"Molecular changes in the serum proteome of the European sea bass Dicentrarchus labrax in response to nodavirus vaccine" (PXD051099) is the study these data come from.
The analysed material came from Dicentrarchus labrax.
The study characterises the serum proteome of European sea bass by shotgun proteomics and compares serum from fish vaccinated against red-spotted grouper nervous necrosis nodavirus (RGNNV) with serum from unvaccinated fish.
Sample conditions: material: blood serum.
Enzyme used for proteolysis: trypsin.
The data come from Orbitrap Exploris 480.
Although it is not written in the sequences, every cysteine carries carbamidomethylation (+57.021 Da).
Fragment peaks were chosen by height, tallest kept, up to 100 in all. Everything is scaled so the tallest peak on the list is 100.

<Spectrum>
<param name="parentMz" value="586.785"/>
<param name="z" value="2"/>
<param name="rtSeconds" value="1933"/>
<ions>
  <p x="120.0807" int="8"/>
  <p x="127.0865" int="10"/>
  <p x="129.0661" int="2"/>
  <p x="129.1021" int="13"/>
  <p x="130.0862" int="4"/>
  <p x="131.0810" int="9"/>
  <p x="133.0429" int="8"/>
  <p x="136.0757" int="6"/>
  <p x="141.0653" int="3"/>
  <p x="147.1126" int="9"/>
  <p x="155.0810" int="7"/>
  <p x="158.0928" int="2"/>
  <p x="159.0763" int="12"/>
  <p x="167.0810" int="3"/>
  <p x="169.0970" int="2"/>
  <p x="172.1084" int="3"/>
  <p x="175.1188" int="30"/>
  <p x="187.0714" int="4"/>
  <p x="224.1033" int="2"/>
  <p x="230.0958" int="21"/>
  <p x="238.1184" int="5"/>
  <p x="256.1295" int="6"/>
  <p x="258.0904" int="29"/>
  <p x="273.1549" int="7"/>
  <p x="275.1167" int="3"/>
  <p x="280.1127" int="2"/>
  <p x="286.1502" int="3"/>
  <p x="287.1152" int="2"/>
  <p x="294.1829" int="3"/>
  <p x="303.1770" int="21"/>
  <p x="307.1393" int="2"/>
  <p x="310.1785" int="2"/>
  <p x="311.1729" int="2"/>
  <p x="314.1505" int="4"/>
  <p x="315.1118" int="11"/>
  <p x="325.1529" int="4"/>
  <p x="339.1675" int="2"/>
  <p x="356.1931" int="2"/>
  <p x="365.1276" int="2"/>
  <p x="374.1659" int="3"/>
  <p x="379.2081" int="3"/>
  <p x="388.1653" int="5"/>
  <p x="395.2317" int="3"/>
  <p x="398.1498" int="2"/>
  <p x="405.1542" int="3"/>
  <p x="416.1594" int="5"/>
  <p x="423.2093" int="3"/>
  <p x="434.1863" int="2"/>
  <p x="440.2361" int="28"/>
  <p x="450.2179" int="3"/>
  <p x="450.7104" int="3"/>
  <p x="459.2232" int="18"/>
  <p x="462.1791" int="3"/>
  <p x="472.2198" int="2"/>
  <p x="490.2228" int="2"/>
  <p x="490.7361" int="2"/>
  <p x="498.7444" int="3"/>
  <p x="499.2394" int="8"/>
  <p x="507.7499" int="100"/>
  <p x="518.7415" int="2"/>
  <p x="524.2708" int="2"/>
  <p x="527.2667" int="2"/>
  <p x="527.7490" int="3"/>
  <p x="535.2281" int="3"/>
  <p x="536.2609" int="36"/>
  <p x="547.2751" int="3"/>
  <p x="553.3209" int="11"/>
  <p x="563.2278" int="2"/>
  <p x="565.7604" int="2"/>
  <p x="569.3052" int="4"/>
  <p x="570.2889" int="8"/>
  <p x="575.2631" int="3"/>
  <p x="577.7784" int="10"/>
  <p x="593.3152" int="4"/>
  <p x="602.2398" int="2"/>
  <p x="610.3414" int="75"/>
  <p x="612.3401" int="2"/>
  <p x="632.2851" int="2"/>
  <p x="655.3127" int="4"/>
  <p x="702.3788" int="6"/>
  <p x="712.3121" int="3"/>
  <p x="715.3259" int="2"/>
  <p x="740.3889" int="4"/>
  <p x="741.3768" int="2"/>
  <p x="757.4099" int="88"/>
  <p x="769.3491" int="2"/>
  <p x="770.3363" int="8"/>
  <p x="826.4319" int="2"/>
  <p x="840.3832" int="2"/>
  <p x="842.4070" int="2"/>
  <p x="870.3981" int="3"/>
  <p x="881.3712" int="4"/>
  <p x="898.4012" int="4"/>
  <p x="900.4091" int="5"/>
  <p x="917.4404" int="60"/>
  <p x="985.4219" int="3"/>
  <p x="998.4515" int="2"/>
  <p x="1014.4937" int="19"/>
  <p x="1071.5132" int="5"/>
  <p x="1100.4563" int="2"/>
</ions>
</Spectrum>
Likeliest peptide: TGPCFGLHQR
Confidence in the match: 99%
Lower-ranked matches: none
Chemical formula: C50H77N17O14S
Calculated monoisotopic mass: 1171.5557 Da
Matched intensity: 80%
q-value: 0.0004
From protein: Protein AMBP (LOC127370529, A0A8P4GKL5)
Neutral mass: 1171.555 Da
Cleavage: one end was not made by the enzyme
Residues the ladder does not order: none
Marked peaks: y1 at 175.1188 | y2 at 303.1770 | y3 at 440.2361 | y4 at 553.3209 | y5 at 610.3414 | y6 at 757.4099 | y6++ at 379.2081 | y7 at 917.4404 | y7++ at 459.2232 | y8 at 1014.4937 | y8++ at 507.7499 | y9 at 1071.5132 | y9++ at 536.2609 | b2 at 159.0763 | b3 at 256.1295 | b4 at 416.1594 | b5 at 563.2278 | b8 at 870.3981 | b9 at 998.4515 | y1-NH3 at 158.0928 | y2-NH3 at 286.1502 | y3-NH3 at 423.2093 | y5-NH3 at 593.3152 | y6-NH3 at 740.3889 | y7-NH3 at 900.4091 | y7-NH3++ at 450.7104 | y8-NH3++ at 499.2394 | y9-NH3++ at 527.7490 | b2-H2O at 141.0653 | b3-H2O at 238.1184 | b4-H2O at 398.1498 | b6-H2O at 602.2398 | b7-H2O at 715.3259 | a2 at 131.0810 | a4 at 388.1653 | precursor-H2O++ at 577.7784 | GP-CO internal at 127.0865 | GP internal at 155.0810 | PC-CO internal at 230.0958 | PC internal at 258.0904 | GPC internal at 315.1118 | CFG internal at 365.1276 | GPCF internal at 462.1791 | PCFGL internal at 575.2631 | imm. F at 120.0807 | imm. C(cam) at 133.0429